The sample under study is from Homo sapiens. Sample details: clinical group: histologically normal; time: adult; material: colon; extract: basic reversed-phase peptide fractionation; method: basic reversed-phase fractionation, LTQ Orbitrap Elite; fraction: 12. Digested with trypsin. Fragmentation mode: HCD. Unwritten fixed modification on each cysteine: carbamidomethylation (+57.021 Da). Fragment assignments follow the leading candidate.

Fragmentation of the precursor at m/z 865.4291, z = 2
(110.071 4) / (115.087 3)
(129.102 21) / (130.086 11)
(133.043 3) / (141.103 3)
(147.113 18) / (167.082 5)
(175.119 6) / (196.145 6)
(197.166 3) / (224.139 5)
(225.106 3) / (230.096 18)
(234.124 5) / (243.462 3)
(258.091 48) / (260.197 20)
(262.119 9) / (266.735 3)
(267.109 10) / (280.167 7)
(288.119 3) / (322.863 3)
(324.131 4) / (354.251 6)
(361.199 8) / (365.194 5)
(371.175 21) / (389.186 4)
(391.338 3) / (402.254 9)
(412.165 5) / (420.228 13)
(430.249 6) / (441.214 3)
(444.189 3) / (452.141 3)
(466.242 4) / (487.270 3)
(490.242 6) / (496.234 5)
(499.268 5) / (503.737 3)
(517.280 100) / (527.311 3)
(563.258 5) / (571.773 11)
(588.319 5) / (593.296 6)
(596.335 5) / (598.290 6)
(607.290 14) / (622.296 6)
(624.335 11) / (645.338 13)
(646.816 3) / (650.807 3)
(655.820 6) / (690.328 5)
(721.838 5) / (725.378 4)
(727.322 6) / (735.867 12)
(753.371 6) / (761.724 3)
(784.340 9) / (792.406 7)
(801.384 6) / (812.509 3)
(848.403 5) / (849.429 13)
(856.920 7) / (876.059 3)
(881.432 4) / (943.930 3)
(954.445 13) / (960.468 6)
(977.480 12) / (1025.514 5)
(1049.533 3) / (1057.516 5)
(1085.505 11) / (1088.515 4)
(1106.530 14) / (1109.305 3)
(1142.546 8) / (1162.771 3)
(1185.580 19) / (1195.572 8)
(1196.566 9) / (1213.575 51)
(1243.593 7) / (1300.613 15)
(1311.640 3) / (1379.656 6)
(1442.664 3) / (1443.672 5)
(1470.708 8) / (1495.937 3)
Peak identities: 147.11 = y1 +K | 260.20 = y2 +L | 420.23 = y3 +C | 517.28 = y4 +P | 588.32 = y5 +A | 645.34 = y6 +G | 792.41 = y7 +F | 849.43 = y8 +G | 977.48 = y9 +Q | 1106.53 = y10 +E | 1243.59 = y11 +H | 622.30 = y11++ | 1300.61 = y12 +G | 650.81 = y12++ | 1470.71 = y14 +GL | 735.87 = y14++ | 801.38 = y15++ +M | 430.25 = b4 | 487.27 = b5 +G | 624.34 = b6 +H | 753.37 = b7 +E | 881.43 = b8 +Q | 441.21 = b8++ | 1085.51 = b10 +GF | 1142.55 = b11 +G | 571.77 = b11++ | 1213.58 = b12 +A | 607.29 = b12++ | 655.82 = b13++ +P | 129.10 = y1-H2O | 130.09 = y1-NH3 | 499.27 = y4-H2O | 960.47 = y9-NH3 | 1088.52 = y10-H2O | 563.26 = b11-NH3++ | 1195.57 = b12-H2O | 1196.57 = b12-NH3 | 598.29 = b12-H2O++ | 646.82 = b13-H2O++ | 727.32 = b14-NH3++ | 402.25 = a4 | 596.34 = a6 | 725.38 = a7 | 1185.58 = a12 | 856.92 = p-NH3++ | 230.10 = internal PC-CO | 258.09 = internal PC | 262.12 = internal GFG | 267.11 = internal HE | 324.13 = internal GHE | 365.19 = internal GLGH | 371.18 = internal PCL | 110.07 = imm H | 133.04 = imm C(cam)
ID: KMGLGHEQGFGAPCLK
Match confidence: 0.99
Elemental formula: C75H120N22O21S2
Theoretical neutral mass: 1728.8440 Da
Precursor error: -0.2 ppm
Protein: Testin (TES, Q9UGI8)